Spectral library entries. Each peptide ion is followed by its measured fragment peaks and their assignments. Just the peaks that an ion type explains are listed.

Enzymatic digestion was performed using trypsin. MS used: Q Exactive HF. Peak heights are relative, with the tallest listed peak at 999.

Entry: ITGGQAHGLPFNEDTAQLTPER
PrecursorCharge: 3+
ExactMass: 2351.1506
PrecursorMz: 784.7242
Ion m/z	RelativeIntensity	Ion
120.081	378	immonium F
173.093	206	internal TA
175.119	963	y1
187.144	535	a2
215.140	251	b2
217.133	239	internal PF-CO
242.152	179	internal QL
244.094	185	internal NE
245.130	237	internal PF
384.188	575	y3-NH3
401.216	934	y3
458.231	290	b10-NH3 2+
488.211	272	internal PFNE
502.262	779	y4
615.349	999	y5
722.356	750	b8
743.402	671	y6
814.440	638	y7
835.441	778	b9
915.483	677	y8
1030.503	398	y9
1517.744	223	y13
$$$$
Match probability: 99%

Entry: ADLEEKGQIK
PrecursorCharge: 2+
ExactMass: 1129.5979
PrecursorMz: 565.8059
Ion m/z	RelativeIntensity	Ion
129.102	999	y1-H2O
130.086	305	y1-NH3
147.113	261	y1
159.076	239	a2
187.071	398	b2
445.275	241	y4
573.368	129	y5
702.413	130	y6
831.458	228	y7
$$$$
Match probability: 99%

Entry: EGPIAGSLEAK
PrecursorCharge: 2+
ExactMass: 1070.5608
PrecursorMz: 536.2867
Ion m/z	RelativeIntensity	Ion
129.102	999	y1-H2O
130.087	144	y1-NH3
147.113	189	y1
159.077	47	a2
187.072	90	b2
201.124	92	y2-NH3
216.098	83	internal AGS
218.150	220	y2
240.135	138	internal GSL-H2O
258.146	137	internal GSL
266.114	280	b3-H2O
268.166	52	internal GPI
329.182	136	y3-H2O
347.193	64	y3
547.306	59	y5
604.332	270	y6
675.367	353	y7
788.450	61	y8
$$$$
Match probability: 99%

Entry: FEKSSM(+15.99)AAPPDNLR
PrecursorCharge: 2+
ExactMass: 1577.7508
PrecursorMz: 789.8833
Ion m/z	RelativeIntensity	Ion
120.081	177	immonium F
175.119	151	y1
240.135	152	internal AAP
249.124	167	a2
277.119	93	b2
288.202	37	y2
322.108	60	internal SSM(+15.99)
385.221	44	y3-NH3
402.247	357	y3
427.228	34	y8 2+
492.247	130	b4
517.272	50	y4
614.326	110	y5
694.350	161	y6-NH3
711.380	999	y6
782.416	232	y7
853.450	275	y8
936.492	119	y9-CH4SO
1023.521	168	y10-CH4SO
1087.515	39	y10
1110.549	238	y11-CH4SO
1174.535	53	y11
$$$$
Match probability: 99%

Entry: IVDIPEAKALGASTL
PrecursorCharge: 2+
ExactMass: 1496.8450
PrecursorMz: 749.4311
Ion m/z	RelativeIntensity	Ion
132.101	37	y1
185.165	490	a2
213.160	390	b2
215.140	63	y2-H2O
233.148	42	y2
298.140	198	internal PEA
313.186	48	internal ALGA
328.186	999	b3
413.275	83	a4
426.234	157	internal PEAK
441.277	69	b4
497.273	99	internal PEAKA
610.354	127	internal PEAKAL
738.411	164	b7
831.494	60	y9
1057.599	144	y11
$$$$
Match probability: 99%